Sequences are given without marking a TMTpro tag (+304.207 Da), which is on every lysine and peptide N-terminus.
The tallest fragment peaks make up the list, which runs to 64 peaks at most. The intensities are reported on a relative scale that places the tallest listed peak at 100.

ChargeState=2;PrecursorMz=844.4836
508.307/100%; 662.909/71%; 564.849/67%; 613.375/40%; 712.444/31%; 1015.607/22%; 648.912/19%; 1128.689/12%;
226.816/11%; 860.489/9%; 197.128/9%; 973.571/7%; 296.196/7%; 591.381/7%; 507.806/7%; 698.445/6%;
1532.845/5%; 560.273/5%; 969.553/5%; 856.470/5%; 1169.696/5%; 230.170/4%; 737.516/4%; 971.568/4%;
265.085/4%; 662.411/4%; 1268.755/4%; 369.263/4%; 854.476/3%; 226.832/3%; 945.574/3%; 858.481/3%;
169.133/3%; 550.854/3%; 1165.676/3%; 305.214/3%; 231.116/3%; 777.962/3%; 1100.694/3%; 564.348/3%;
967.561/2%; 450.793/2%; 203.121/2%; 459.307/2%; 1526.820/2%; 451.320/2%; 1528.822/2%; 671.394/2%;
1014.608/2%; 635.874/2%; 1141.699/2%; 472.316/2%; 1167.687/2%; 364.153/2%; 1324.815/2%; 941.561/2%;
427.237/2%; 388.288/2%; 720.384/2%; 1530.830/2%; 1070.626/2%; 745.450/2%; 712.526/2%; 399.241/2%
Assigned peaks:
169.13: internal PV-CO
197.13: internal PV
203.12: internal VM-CO
231.12: internal VM
265.09: y2
296.20: internal PVV
305.21: cleaved tag
364.15: y3
427.24: internal PVVM
560.27: y5
564.85: b4^2
613.38: b5^2
662.91: b6^2
712.44: b7^2
737.52: b1
777.96: b8^2
1015.61: b3
1100.69: a4
1128.69: b4
1324.82: b6
Potential peptides:
#1 KYDIPVVMD | very high, 99%
Mods: only the fixed ones | Monoisotopic mass: 1686.9512 Da | Explained intensity: 53% | Bonds covered: 7 of 8 | Observed mass: 1686.953 Da | Cleavage: one end was not made by the enzyme

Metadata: The protease here was trypsin. The instrument used was Orbitrap Fusion Lumos.